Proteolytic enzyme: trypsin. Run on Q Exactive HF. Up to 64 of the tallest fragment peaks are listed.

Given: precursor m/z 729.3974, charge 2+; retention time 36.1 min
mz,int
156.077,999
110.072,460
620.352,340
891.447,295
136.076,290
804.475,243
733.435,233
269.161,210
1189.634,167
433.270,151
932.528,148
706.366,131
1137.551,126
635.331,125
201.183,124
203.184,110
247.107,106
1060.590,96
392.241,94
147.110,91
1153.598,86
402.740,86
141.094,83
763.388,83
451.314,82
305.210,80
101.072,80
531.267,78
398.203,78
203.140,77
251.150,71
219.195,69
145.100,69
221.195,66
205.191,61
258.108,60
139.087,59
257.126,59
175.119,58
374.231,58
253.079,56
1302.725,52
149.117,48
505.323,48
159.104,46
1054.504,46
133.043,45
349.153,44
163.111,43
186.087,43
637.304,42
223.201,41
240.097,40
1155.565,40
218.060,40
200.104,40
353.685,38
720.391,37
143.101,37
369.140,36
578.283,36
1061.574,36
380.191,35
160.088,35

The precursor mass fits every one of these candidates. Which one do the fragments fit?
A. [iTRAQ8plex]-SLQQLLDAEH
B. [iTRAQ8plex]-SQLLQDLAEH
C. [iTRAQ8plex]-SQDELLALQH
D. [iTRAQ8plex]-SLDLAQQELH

[iTRAQ8plex]-SLDLAQQELH, choice D.

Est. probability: 99%
What each peak is: 156.077 = y1 +H | 269.161 = y2 +L | 398.203 = y3 +E | 392.241 = b1 +[iTRAQ8plex]-S | 505.323 = b2 +L | 620.352 = b3 +D | 733.435 = b4 +L | 804.475 = b5 +A | 932.528 = b6 +Q | 1060.590 = b7 +Q | 1189.634 = b8 +E | 1302.725 = b9 +L | 251.150 = y2-H2O | 380.191 = y3-H2O | 637.304 = y5-NH3 | 720.391 = precursor-H2O 2+ | 200.104 = internal-AQ | 240.097 = internal-QE-H2O | 258.108 = internal-QE | 101.072 = imm Q | 110.072 = imm H | 305.210 = cleaved tag